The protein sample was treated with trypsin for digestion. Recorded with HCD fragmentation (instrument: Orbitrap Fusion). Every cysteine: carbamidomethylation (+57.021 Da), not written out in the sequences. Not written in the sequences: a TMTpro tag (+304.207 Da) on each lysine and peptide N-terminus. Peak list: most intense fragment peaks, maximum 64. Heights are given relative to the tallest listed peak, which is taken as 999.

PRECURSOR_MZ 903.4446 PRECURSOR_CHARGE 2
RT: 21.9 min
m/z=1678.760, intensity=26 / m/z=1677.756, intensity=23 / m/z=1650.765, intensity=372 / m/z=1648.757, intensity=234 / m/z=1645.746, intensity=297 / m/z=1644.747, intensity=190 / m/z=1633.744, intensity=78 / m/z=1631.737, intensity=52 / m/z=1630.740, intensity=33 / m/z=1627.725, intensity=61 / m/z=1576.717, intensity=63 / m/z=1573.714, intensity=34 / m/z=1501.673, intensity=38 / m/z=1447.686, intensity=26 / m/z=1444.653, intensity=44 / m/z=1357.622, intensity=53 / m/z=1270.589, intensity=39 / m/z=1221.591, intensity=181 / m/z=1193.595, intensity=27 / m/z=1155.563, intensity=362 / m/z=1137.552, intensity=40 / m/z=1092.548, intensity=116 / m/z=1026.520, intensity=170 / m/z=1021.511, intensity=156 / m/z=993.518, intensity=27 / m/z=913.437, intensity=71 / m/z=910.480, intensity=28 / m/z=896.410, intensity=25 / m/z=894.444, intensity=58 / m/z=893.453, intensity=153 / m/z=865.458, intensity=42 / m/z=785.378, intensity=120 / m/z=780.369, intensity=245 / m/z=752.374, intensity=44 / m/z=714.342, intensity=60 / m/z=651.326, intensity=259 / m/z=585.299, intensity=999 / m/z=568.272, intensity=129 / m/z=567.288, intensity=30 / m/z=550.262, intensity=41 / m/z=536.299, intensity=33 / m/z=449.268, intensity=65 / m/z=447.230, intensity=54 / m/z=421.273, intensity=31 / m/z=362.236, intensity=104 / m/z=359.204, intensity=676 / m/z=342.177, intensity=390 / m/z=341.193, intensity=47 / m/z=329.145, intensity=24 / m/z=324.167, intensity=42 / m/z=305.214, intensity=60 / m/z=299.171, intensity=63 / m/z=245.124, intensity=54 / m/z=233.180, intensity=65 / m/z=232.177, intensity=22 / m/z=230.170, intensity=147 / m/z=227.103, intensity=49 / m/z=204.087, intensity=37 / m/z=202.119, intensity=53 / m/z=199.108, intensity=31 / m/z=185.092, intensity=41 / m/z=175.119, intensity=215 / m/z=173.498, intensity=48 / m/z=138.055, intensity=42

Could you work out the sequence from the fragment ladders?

The precursor ion (m/z 903.4446, charge 2+) has a neutral mass of 1804.875 Da.

y series | from C-terminus | start H2O + H+ (19.018):
y1 175.119: +156.101 = R
y3 359.204: +184.085 = tentatively P + S, order unknown
y5 585.299: +226.095 = tentatively E + P, order unknown
y6 714.342: +129.043 = E
y7 785.378: +71.036 = A
y8 913.437: +128.059 = Q
y9 1026.520: +113.083 = L/I
y10 1155.563: +129.043 = E
y11 1270.589: +115.026 = D
y12 1357.622: +87.033 = S
y13 1444.653: +87.031 = S
Step from the last y ion to MH+: 361.23 = G with the terminal +304.21

Take a proton (1.007) as the start and read the b series from the N-terminus:
b1 362.236: +361.229 = G with the terminal +304.21
b2 449.268: +87.032 = S
b3 536.299: +87.031 = S
b4 651.326: +115.027 = D
b5 780.369: +129.043 = E
b6 893.453: +113.084 = L/I
b7 1021.511: +128.058 = Q
b8 1092.548: +71.037 = A
b9 1221.591: +129.043 = E
b11 1447.686: +226.095 = tentatively E + P, order unknown
From: last b ion; to: whole peptide (MH+ - H2O); difference: 340.19 = residues left unassigned

Partial sequence: GSSDELQAE{226.095}{184.085}R. Leu and Ile weigh the same, so both are written L.

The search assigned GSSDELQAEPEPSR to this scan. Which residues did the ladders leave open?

Gap 226.095 -> PE (226.095)
Gap 184.085 -> PS (184.085)
Total: 1804.876 Da calculated, 1804.875 Da from the precursor.

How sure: confident
Marked peaks: y1 175.119; internal PS 185.092; internal EP-CO 199.108; internal EP 227.103; y2-NH3 245.124; tag ion 305.214; internal QAE 329.145; y3-H2O 341.193; y3-NH3 342.177; y3 359.204; b1 362.236; a2 421.273; b2 449.268; b3 536.299; y5-H2O 567.288; y5-NH3 568.272; y5 585.299; b4 651.326; y6 714.342; a5 752.374; b5 780.369; y7 785.378; a6 865.458; b6 893.453; prec-H2O^2+ 894.444; y8-NH3 896.410; y8 913.437; a7 993.518; b7 1021.511; y9 1026.520; b8 1092.548; y10-H2O 1137.552; y10 1155.563; a9 1193.595; b9 1221.591; y11 1270.589; y12 1357.622; y13 1444.653; b11 1447.686